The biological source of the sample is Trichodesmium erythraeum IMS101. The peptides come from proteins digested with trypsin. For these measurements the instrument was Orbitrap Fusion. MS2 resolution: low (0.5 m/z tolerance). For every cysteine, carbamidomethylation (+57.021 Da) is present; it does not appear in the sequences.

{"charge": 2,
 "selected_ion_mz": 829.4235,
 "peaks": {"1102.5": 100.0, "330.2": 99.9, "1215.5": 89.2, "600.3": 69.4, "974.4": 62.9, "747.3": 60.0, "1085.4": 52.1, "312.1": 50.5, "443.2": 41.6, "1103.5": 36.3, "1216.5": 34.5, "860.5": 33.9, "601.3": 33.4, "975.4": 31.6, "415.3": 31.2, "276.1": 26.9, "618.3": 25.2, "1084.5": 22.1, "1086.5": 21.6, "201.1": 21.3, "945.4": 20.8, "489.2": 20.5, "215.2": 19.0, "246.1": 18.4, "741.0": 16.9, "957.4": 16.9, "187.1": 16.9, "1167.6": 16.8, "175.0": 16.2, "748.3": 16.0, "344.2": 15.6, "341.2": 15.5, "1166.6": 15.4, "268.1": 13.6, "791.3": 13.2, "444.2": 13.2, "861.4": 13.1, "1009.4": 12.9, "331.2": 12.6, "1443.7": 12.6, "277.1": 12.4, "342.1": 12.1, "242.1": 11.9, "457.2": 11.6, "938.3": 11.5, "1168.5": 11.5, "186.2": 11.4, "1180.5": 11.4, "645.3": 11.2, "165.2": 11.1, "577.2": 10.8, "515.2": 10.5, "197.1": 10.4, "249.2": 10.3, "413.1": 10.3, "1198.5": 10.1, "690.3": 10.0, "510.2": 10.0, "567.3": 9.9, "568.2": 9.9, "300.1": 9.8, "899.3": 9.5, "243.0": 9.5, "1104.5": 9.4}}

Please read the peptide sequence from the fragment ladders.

The precursor is at m/z 829.4235, its charge is 2+, and its neutral mass is 1656.832 Da.

From a start of water plus a proton (19.018), the y ions read from the C-terminal end:
y1 175.0: +156.0 = R
y2 246.1: +71.1 = A
y4 489.2: +243.1 = a gap, perhaps D + K/Q, or E + N, or G + W, or R + S
y5 618.3: +129.1 = E
y6 747.3: +129.0 = E
y7 860.5: +113.2 = L/I
y8 974.4: +113.9 = N
y9 1102.5: +128.1 = K/Q
y10 1215.5: +113.0 = L/I
y12 1443.7: +228.2 = a gap, perhaps D + L/I, or E + V, or M + P, or N + N
Gap from the last y ion to MH+: 214.1 = a gap, perhaps D + V, or L/I + T

For the b series, read from the N-terminus and start from a proton (1.007):
b2 215.2: +214.2 = a gap, perhaps D + V, or L/I + T
b3 330.2: +115.0 = D
b4 443.2: +113.0 = L/I

These singly charged ions give only part of the sequence: {214.2}DLL(K/Q)NLEE{243.1}AR. I and L are not distinguished.

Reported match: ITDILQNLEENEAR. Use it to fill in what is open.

214.2 = IT (calculated 214.132)
243.1 = NE (calculated 243.086)
Its calculated mass is 1656.832 Da, and the precursor gives 1656.832.

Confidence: 99%
Assignments:
mz,ion
175.0,y1
187.1,a2
197.1,b2-18
215.2,b2
246.1,y2
312.1,b3-18
330.2,b3
415.3,a4
443.2,b4
444.2,b4 iso1
489.2,y4
618.3,y5
747.3,y6
748.3,y6 iso1
860.5,y7
861.4,y7 iso1
957.4,y8-17
974.4,y8
975.4,y8 iso1
1084.5,y9-18
1102.5,y9
1103.5,y9 iso1
1198.5,y10-17
1215.5,y10
1216.5,y10 iso1
1443.7,y12